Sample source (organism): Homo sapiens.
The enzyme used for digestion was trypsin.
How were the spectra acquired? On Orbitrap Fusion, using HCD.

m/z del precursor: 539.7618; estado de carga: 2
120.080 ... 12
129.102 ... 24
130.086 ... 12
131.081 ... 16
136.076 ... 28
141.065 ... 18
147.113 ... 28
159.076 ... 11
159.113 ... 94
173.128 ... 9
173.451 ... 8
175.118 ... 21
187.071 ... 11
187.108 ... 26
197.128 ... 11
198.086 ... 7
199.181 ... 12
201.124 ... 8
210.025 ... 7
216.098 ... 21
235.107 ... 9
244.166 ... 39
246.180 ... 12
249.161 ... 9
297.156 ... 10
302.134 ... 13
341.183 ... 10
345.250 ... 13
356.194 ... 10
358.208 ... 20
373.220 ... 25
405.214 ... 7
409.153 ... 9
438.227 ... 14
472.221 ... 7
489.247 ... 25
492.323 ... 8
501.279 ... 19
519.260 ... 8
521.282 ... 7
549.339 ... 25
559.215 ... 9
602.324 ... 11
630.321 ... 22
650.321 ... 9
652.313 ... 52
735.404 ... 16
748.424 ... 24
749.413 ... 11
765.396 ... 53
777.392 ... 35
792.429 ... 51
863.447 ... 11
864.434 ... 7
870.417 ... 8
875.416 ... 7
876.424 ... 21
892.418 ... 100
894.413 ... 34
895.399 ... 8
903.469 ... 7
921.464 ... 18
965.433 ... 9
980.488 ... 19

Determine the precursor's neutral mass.
The value is 1077.509 Da, the product of (m/z − 1.00728) and 2.

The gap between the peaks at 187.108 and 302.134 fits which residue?
That is a gap of 115.026, so it matches aspartate (D) (residue mass 115.027).

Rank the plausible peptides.
SVDFEQPTR, 99%

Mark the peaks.
892.42 -> y7, 159.11 -> a2, 777.39 -> y6, 187.11 -> b2, 373.22 -> y3, 630.32 -> y5, 175.12 -> y1, 501.28 -> y4, 302.13 -> b3, 120.08 -> Imm-F, 356.19 -> y3-17

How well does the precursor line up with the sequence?
Since the calculated m/z is 539.7618, the error works out to 0.0 ppm.